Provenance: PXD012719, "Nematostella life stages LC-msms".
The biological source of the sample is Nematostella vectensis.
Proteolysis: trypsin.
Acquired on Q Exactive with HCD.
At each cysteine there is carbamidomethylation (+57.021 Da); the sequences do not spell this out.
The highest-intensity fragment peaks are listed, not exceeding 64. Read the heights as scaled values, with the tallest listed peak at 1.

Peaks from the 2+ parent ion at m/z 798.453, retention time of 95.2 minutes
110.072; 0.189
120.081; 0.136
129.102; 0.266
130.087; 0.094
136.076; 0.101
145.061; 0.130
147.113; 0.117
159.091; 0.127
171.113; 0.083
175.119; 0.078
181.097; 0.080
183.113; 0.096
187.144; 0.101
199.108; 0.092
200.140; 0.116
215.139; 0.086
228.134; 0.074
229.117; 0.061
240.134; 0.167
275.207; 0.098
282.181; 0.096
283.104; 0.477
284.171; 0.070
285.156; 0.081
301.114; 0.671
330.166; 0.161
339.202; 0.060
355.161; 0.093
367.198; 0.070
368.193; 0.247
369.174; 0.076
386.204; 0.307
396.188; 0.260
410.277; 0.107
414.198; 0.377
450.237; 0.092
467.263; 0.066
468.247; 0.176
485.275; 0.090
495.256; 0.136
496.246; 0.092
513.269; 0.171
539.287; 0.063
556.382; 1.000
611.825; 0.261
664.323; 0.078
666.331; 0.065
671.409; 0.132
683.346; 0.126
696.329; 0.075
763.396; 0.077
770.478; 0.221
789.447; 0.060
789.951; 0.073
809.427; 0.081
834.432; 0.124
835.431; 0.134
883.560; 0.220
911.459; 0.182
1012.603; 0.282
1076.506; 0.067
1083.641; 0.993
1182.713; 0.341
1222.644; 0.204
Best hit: EGNLVAEIVDPALKK
Posterior probability: 0.99
Theoretical neutral mass: 1594.8930 Da | Intensity explained: 62% | Bonds covered: 10 of 14 | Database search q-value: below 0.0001 | Protein's organism: Nematostella vectensis | Measured neutral mass: 1594.891 Da | Residues the ladder does not order: E1-N3, P11-L13
Assignments:
110.072; 0.189 [?]
120.081; 0.136 [?]
129.102; 0.266 [y_1-H2O]
130.087; 0.094 [y_1-NH3]
136.076; 0.101 [?]
145.061; 0.130 [?]
147.113; 0.117 [y_1]
159.091; 0.127 [?]
171.113; 0.083 [internal VA]
175.119; 0.078 [?]
181.097; 0.080 [?]
183.113; 0.096 [?]
187.144; 0.101 [?]
199.108; 0.092 [?]
200.140; 0.116 [internal NL-CO]
215.139; 0.086 [?]
228.134; 0.074 [internal NL]
229.117; 0.061 [?]
240.134; 0.167 [?]
275.207; 0.098 [y_2]
282.181; 0.096 [internal PAL]
283.104; 0.477 [b_3-H2O]
284.171; 0.070 [?]
285.156; 0.081 [internal GNL]
301.114; 0.671 [b_3]
330.166; 0.161 [?]
339.202; 0.060 [?]
355.161; 0.093 [?]
367.198; 0.070 [?]
368.193; 0.247 [?]
369.174; 0.076 [?]
386.204; 0.307 [a_4]
396.188; 0.260 [b_4-H2O]
410.277; 0.107 [internal PALK]
414.198; 0.377 [b_4]
450.237; 0.092 [?]
467.263; 0.066 [?]
468.247; 0.176 [?]
485.275; 0.090 [a_5]
495.256; 0.136 [b_5-H2O]
496.246; 0.092 [?]
513.269; 0.171 [b_5]
539.287; 0.063 [?]
556.382; 1.000 [y_5]
611.825; 0.261 [?]
664.323; 0.078 [?]
666.331; 0.065 [?]
671.409; 0.132 [y_6]
683.346; 0.126 [?]
696.329; 0.075 [?]
763.396; 0.077 [?]
770.478; 0.221 [y_7]
789.447; 0.060 [p-H2O++]
789.951; 0.073 [p-H2O++ isotope]
809.427; 0.081 [?]
834.432; 0.124 [?]
835.431; 0.134 [?]
883.560; 0.220 [y_8]
911.459; 0.182 [?]
1012.603; 0.282 [y_9]
1076.506; 0.067 [?]
1083.641; 0.993 [y_10]
1182.713; 0.341 [y_11]
1222.644; 0.204 [?]